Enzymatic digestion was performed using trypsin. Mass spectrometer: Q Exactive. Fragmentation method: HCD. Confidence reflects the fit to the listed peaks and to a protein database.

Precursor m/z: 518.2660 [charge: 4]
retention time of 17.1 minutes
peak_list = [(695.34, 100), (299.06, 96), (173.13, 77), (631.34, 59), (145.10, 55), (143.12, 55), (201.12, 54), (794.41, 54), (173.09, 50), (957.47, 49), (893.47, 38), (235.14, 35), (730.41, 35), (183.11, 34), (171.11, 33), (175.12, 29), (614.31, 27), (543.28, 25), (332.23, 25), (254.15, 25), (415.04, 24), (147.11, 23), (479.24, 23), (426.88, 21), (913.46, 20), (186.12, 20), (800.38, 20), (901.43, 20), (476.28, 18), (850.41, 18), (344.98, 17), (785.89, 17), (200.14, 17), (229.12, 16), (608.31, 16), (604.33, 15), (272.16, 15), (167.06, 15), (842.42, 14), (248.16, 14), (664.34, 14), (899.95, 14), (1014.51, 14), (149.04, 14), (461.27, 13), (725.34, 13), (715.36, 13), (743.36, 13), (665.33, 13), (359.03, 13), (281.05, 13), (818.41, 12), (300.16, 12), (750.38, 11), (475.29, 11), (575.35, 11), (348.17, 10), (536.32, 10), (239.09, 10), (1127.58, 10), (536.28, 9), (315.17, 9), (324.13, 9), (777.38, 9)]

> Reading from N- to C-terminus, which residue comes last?
Lysine (K).

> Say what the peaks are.
147.11 -> y1, 173.13 -> a2, 183.11 -> b2-H2O, 201.12 -> b2, 254.15 -> b3-H2O, 272.16 -> b3, 300.16 -> internal AVE, 315.17 -> internal EGK, 332.23 -> y3, 348.17 -> y6²⁺, 461.27 -> y4, 479.24 -> y8²⁺, 608.31 -> y5, 631.34 -> y6-CH4SO, 695.34 -> y6, 730.41 -> y7-CH4SO, 750.38 -> y13²⁺, 777.38 -> y7-NH3, 785.89 -> y14²⁺, 794.41 -> y7, 818.41 -> y15-CH4SO²⁺, 850.41 -> y15²⁺, 893.47 -> y8-CH4SO, 899.95 -> y16²⁺, 957.47 -> y8, 1127.58 -> y10

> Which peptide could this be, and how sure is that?
VTAVEAKEDGIYVSM[Oxidation]EGKK [0.99]